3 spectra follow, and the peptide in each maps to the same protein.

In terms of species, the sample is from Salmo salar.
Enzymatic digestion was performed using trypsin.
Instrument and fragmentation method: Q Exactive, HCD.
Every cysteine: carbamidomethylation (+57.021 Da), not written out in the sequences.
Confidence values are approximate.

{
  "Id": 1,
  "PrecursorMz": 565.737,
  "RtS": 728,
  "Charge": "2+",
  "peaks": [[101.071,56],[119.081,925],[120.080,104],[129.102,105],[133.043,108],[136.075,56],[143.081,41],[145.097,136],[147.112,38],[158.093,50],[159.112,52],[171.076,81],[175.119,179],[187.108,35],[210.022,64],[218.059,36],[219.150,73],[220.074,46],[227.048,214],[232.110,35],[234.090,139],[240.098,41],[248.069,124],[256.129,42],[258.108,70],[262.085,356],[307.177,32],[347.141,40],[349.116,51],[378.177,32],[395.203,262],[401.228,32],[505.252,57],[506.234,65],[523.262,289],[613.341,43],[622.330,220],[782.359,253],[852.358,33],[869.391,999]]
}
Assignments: 175.119 y1+ +R; 395.203 y3+ +GY; 523.262 y4+ +Q; 622.330 y5+ +V; 782.359 y6+ +C; 869.391 y7+ +S; 262.085 b2+ +TC; 349.116 b3+ +S; 158.093 y1-NH3+; 378.177 y3-NH3+; 505.252 y4-H2O+; 506.234 y4-NH3+; 852.358 y7-NH3+; 234.090 a2+; 220.074 int CS-CO; 248.069 int CS; 101.071 imm(Q); 133.043 imm(C(cam)); 136.075 imm(Y)
Match: TCSCVQGYR
Confidence: 99%

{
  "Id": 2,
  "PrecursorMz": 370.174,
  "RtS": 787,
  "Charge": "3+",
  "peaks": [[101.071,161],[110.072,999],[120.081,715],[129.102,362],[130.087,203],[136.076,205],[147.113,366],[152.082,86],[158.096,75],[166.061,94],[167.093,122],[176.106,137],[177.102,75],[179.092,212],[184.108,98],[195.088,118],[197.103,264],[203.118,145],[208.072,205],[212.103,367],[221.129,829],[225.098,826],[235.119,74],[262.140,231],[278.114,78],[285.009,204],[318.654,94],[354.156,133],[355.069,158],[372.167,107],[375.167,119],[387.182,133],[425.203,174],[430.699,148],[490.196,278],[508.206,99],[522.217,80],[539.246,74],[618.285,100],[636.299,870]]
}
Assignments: 147.113 y1+ +K; 262.140 y2+ +D; 425.203 y3+ +Y; 539.246 y4+ +N; 636.299 y5+ +P; 318.654 y5++; 387.182 y6++ +H; 430.699 y7++ +S; 129.102 y1-H2O+; 130.087 y1-NH3+; 522.217 y4-NH3+; 618.285 y5-H2O+; 221.129 a2+; 184.108 int PN-CO; 197.103 int SH-CO; 212.103 int PN; 225.098 int SH; 235.119 int HP; 278.114 int NY; 354.156 int FSH-H2O; 372.167 int FSH; 375.167 int PNY; 490.196 int PNYD; 110.072 imm(H); 120.081 imm(F); 136.076 imm(Y)
Match: TFSHPNYDK
Confidence: 99%

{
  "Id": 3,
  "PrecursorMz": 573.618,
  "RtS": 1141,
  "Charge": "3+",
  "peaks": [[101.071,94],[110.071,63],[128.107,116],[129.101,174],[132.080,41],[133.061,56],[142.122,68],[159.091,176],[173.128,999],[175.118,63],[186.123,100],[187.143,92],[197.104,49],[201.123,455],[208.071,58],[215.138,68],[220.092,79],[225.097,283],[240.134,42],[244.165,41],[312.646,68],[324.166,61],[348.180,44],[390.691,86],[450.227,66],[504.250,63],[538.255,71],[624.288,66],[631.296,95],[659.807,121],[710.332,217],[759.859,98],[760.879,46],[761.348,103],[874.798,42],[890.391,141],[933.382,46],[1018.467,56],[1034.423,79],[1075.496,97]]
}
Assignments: 175.118 y1+ +R; 504.250 y4+ +NSQ; 761.348 y6+ +EQ; 890.391 y7+ +E; 1075.496 y9+ +GK; 538.255 y9++; 631.296 y10++ +W; 659.807 y11++ +G; 710.332 y12++ +T; 759.859 y13++ +V; 201.123 b2+ +TV; 173.128 a2+; 186.123 int GK; 101.071 imm(Q); 159.091 imm(W)
Match: TVVTGWGKEEQNSQR
Confidence: 99%

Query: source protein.
Vitamin K-dependent protein C (proc, A0A1S3LUK3).

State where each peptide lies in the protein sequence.
TCSCVQGYR (149-157), TFSHPNYDK (267-275), TVVTGWGKEEQNSQR (319-333).

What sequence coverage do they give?
33 of 429 residues, which is 8%.